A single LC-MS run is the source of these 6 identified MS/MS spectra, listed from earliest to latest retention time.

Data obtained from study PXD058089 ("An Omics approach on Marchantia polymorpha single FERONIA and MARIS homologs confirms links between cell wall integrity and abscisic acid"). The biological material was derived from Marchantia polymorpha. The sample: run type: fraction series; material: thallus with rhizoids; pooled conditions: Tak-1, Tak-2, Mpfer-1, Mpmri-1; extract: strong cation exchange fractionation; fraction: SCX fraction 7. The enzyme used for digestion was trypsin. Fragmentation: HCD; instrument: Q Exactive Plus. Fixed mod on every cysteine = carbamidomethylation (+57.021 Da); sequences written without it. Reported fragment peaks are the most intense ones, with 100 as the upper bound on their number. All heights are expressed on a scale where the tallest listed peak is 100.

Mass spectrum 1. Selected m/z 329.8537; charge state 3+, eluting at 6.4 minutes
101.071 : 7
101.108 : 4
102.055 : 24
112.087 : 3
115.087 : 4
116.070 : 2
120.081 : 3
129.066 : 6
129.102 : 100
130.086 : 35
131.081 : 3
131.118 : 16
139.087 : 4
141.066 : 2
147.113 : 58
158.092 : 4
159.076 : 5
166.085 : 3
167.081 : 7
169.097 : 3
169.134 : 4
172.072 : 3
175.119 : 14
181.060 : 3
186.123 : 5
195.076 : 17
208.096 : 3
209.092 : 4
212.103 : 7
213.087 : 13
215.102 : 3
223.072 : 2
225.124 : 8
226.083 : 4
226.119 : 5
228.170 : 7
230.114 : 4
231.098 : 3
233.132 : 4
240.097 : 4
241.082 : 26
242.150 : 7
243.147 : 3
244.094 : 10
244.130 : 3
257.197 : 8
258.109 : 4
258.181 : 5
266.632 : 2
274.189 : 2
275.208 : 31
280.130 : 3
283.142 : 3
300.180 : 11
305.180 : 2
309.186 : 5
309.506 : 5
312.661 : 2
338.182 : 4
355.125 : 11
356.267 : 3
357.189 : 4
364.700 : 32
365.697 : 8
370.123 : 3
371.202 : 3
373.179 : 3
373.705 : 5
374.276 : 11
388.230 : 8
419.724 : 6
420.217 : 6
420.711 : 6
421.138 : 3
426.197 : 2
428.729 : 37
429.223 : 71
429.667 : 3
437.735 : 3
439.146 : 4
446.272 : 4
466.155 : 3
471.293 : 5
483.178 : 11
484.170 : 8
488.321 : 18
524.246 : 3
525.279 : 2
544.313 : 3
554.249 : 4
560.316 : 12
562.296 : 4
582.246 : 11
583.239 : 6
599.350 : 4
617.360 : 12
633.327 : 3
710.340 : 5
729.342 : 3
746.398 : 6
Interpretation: IQEENVKK, 99%
Molecular formula: C42H74N12O15
Theoretical neutral mass: 986.5397 Da
Precursor error: -0.4 ppm
Share of listed intensity explained: 60%
Stretches of unproven order: none
Peaks accounted for:
129.10,y1-H2O
429.22,y7-NH3++
147.11,y1
428.73,y7-H2O++
130.09,y1-NH3
364.70,y6-H2O++
275.21,y2
102.06,E immonium
488.32,y4
617.36,y5
374.28,y3
300.18,y5-H2O++
244.09,EN internal
257.20,y2-H2O
225.12,b2-NH3
242.15,b2
101.07,Q immonium
228.17,VK internal
746.40,y6
471.29,y4-NH3
258.18,y2-NH3
373.71,y6++
309.19,y5++
240.10,QE-H2O internal
230.11,QE-CO internal
258.11,QE internal
599.35,y5-H2O
226.08,EN-H2O internal
101.11,K immonium
437.74,y7++
356.27,y3-H2O

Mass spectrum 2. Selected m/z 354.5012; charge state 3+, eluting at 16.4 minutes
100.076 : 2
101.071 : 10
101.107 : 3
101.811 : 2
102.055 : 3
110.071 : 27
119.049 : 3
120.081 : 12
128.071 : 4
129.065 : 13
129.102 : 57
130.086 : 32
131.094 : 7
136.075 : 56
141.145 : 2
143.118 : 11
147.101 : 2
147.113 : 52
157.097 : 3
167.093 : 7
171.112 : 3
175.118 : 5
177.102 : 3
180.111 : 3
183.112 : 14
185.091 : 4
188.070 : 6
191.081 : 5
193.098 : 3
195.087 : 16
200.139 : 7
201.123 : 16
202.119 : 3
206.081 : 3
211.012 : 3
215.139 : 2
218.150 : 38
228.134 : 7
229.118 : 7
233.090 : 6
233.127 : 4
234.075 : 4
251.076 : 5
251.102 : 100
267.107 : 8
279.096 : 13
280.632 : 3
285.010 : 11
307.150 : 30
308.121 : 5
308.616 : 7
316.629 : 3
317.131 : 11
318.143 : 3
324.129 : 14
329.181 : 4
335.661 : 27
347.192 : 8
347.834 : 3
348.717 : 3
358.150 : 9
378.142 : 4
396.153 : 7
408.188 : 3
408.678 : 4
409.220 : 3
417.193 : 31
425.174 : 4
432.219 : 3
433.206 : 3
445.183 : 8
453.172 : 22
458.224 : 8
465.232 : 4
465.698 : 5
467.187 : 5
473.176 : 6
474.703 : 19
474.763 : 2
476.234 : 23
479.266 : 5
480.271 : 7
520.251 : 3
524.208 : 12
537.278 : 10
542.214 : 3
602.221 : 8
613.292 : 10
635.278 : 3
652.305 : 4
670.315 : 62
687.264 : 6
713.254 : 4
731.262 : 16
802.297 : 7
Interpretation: IDYGHEEAK, 99%
Molecular formula: C46H68N12O17
Theoretical neutral mass: 1060.4825 Da
Precursor error: -0.7 ppm
Share of listed intensity explained: 70%
Stretches of unproven order: none
Peaks accounted for:
251.10,DY-CO internal
670.32,y6
129.10,y1-H2O
136.08,Y immonium
147.11,y1
218.15,y2
130.09,y1-NH3
417.19,y7++
307.15,y5++
335.66,y6++
110.07,H immonium
476.23,y4
453.17,GHEE internal
474.70,y8++
201.12,a2
195.09,GH internal
324.13,GHE internal
279.10,DY internal
613.29,y5
358.15,YGH internal
267.11,HE internal
458.22,y4-H2O
347.19,y3
229.12,b2
200.14,y2-H2O
167.09,GH-CO internal
396.15,HEE internal
473.18,DYGH internal
467.19,HEEA internal
465.70,y8-H2O++
329.18,y3-H2O
408.68,y7-NH3++
378.14,HEE-H2O internal
652.31,y6-H2O
102.06,E immonium
101.11,K immonium
408.19,y7-H2O++

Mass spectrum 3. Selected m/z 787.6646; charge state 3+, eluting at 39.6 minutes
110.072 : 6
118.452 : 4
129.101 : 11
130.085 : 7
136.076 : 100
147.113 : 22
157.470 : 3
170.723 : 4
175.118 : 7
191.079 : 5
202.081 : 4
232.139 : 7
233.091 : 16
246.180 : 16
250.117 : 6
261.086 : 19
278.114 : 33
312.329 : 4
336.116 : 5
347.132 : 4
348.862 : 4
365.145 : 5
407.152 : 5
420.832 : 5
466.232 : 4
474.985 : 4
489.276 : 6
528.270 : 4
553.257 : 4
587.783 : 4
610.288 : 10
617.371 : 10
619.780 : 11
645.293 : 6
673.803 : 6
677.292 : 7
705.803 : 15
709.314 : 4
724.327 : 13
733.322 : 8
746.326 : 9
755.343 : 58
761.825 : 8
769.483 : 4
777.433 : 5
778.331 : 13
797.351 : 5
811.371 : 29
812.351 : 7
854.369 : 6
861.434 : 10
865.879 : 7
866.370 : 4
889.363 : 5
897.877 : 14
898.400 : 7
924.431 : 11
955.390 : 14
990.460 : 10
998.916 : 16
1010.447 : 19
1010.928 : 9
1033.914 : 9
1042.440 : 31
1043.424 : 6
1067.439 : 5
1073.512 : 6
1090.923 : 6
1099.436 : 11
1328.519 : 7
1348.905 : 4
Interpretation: YNSSDSNAGHEM[+15.9949]QLSNGSSFGR, 99%
Molecular formula: C94H141N31O39S
Theoretical neutral mass: 2359.9724 Da
Precursor error: -0.2 ppm
Share of listed intensity explained: 51%
Stretches of unproven order: H10-Q13, G17-S18, S19-F20
Peaks accounted for:
136.08,Y immonium
278.11,b2
1042.44,y20++
811.37,y8
261.09,b2-NH3
998.92,y19++
955.39,y18++
897.88,y17++
724.33,y7
1099.44,y21++
924.43,y9
610.29,y6
1033.91,y20-NH3++
733.32,y13++
761.83,y14++
232.14,y2
175.12,y1
110.07,H immonium
1090.92,y21-NH3++
250.12,a2
854.37,y16++
889.36,y17-NH3++
797.35,y15++
365.15,b3
466.23,y4
347.13,b3-H2O
202.08,NS internal
Probably co-isolated: YGDTM[+15.9949]EEDKGWVK/2 at m/z 787.35, with y1 147.11, y2 246.18, b3 336.12, y4 489.28, y5 617.37, y7 861.43

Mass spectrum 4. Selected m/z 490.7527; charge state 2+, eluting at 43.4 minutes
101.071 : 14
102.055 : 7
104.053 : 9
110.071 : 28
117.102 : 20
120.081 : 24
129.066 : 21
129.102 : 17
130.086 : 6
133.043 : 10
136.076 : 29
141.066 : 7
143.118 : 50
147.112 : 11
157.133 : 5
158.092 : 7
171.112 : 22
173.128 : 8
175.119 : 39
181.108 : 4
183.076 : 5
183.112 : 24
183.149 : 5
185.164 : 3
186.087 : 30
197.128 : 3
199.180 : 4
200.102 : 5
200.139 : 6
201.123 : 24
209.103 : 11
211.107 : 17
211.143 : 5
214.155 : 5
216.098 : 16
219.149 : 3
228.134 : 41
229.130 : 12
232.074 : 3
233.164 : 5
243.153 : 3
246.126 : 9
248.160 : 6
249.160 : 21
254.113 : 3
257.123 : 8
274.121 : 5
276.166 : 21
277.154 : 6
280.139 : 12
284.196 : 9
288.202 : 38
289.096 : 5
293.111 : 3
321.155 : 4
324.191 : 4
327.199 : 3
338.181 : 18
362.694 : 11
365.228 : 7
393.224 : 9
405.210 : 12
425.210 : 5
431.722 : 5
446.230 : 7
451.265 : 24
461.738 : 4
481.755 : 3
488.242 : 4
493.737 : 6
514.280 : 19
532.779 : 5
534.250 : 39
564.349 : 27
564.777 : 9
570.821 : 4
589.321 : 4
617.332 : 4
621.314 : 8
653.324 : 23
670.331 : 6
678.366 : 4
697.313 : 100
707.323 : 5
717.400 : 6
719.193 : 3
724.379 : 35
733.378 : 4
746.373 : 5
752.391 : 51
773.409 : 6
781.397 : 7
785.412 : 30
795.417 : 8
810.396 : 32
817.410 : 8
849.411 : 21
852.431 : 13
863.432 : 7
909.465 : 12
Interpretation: AGGACLIYR, 99%
Molecular formula: C42H69N13O12S
Theoretical neutral mass: 979.4909 Da
Precursor error: -0.1 ppm
Share of listed intensity explained: 24%
Stretches of unproven order: none
Peaks accounted for:
175.12,y1
724.38,y5
186.09,b3
136.08,Y immonium
564.35,y4
451.27,y3
129.07,b2
338.18,y2
101.07,a2
852.43,y7
909.47,y8
229.13,a4
362.69,y5++
133.04,C(cam) immonium
257.12,b4
795.42,y6
158.09,a3
289.10,GAC internal
321.16,y2-NH3

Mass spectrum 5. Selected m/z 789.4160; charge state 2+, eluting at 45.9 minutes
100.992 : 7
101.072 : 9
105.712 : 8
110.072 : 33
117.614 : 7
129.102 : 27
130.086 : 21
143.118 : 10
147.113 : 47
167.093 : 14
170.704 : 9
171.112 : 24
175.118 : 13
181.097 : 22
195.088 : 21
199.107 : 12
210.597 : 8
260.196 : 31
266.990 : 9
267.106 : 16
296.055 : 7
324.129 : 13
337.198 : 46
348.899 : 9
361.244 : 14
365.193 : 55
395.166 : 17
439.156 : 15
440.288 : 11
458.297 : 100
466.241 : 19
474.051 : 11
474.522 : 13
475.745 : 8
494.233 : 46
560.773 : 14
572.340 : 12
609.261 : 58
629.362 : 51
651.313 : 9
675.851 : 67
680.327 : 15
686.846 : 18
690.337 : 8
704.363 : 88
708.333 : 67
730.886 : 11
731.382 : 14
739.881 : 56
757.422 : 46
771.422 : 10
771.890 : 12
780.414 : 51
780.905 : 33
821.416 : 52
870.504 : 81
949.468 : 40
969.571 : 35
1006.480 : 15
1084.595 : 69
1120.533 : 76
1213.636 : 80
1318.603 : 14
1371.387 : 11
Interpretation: VAGHEDVLQGNPTLK, 99%
Molecular formula: C68H112N20O23
Theoretical neutral mass: 1576.8209 Da
Precursor error: -2.2 ppm
Share of listed intensity explained: 89%
Stretches of unproven order: none
Peaks accounted for:
458.30,y4
704.36,y13++
870.50,y8
1213.64,y11
1120.53,b11
1084.60,y10
708.33,b7
675.85,y12++
609.26,b6
739.88,y14++
365.19,b4
821.42,b8
780.41,p-H2O++
629.36,y6
147.11,y1
757.42,y7
337.20,a4
494.23,b5
949.47,b9
969.57,y9
780.91,p-NH3++
110.07,H immonium
260.20,y2
129.10,y1-H2O
171.11,b2
181.10,PT-H2O internal
195.09,GH internal
130.09,y1-NH3
466.24,b9-H2O++
395.17,AGHE internal
267.11,HE internal
1006.48,b10
439.16,GHED internal
361.24,y3
560.77,b11++
167.09,GH-CO internal
731.38,y14-H2O++ 13C
324.13,GHE internal
572.34,y5
199.11,PT internal
440.29,y4-H2O
730.89,y14-H2O++
143.12,a2
651.31,b13-NH3++
101.07,Q immonium

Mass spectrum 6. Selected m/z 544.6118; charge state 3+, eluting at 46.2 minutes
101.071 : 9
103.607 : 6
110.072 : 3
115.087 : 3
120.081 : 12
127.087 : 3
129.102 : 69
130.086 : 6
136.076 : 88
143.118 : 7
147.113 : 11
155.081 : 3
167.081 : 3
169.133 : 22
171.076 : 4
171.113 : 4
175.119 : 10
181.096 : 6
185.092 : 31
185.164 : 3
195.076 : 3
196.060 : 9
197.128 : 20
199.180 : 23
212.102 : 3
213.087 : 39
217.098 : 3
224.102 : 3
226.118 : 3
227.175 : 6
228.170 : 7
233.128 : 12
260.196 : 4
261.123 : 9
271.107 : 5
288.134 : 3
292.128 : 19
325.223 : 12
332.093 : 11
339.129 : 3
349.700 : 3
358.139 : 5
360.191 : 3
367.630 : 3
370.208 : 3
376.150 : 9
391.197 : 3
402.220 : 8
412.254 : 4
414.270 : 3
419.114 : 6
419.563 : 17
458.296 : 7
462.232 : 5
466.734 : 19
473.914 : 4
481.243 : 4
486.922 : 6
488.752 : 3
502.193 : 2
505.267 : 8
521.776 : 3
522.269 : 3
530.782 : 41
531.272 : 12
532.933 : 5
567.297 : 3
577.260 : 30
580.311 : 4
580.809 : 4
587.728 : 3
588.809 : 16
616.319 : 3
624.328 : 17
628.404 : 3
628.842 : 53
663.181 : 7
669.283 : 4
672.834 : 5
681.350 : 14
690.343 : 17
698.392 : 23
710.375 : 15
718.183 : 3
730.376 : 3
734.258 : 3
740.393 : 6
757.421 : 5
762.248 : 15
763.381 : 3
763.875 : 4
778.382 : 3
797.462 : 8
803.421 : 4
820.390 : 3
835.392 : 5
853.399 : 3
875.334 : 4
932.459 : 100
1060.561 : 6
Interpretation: DPYPVKPGSCGTVVR, 99%
Molecular formula: C71H114N20O22S
Theoretical neutral mass: 1630.8137 Da
Precursor error: -0.1 ppm
Share of listed intensity explained: 51%
Stretches of unproven order: D1-P2, P7-G8, S9-V14
Peaks accounted for:
932.46,y9
136.08,Y immonium
628.84,y12++
530.78,y10++
213.09,b2
185.09,a2
169.13,PV-CO internal
197.13,PV internal
466.73,y9++
419.56,y12+++
710.38,y13++
325.22,PVK internal
233.13,PY-CO internal
175.12,y1
261.12,PY internal
376.15,b3
228.17,VK internal
1060.56,y10
358.14,b3-H2O
462.23,b9-H2O++
580.81,y11++ 13C
580.31,y11++
473.91,y13+++
360.19,YPV internal
127.09,PG-CO internal
195.08,b2-H2O
522.27,y10-NH3++
521.78,y10-H2O++
778.38,y7
155.08,PG internal
370.21,KPGS internal